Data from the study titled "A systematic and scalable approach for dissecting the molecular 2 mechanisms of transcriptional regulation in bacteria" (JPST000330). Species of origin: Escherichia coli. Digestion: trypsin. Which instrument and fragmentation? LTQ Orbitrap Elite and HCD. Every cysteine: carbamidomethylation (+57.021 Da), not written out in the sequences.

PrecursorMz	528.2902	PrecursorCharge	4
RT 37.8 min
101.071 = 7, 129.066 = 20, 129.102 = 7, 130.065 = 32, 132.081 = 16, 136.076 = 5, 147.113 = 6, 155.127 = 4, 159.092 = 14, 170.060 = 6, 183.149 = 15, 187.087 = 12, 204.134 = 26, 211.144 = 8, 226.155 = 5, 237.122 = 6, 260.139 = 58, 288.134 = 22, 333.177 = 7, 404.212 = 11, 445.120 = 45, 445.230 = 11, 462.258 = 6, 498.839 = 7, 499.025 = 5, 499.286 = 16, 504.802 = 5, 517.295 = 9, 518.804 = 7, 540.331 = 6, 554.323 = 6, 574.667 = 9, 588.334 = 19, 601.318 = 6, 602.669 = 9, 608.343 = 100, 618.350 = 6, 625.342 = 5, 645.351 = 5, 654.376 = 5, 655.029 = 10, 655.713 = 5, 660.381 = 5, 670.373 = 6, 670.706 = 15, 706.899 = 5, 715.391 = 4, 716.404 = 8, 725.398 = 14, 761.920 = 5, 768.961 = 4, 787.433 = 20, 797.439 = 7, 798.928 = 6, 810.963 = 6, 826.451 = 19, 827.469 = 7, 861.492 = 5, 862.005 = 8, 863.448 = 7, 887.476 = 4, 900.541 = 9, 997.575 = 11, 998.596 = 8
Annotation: 101.071 is Imm-Q; 129.102 is y1-H2O; 147.113 is y1; 159.092 is Imm-W; 183.149 is internal PI-CO; 204.134 is y2; 211.144 is internal PI; 226.155 is internal PK; 260.139 is a2; 288.134 is b2; 333.177 is y3; 404.212 is y4; 499.286 is y10++; 517.295 is y5; 554.323 is y11-H2O++; 574.667 is y17+++; 588.334 is y6; 608.343 is y18+++; 670.373 is y19+++; 716.404 is y7; 761.920 is b14++; 768.961 is y15++; 787.433 is y8; 797.439 is b15++; 861.492 is y17++; 997.575 is y10
Interpretation: TWTGQGRTPKPIAQALAEGK
Chance of being right: 0.99
Modifications: none
Molecular formula: C93H152N28O28
Mass error: -0.7 ppm
Backbone bonds with an ion: 13 of 19
Protein: DNA-binding protein StpA (stpA, P0ACG2)
Residues: 108-127
Measured neutral mass: 2109.132 Da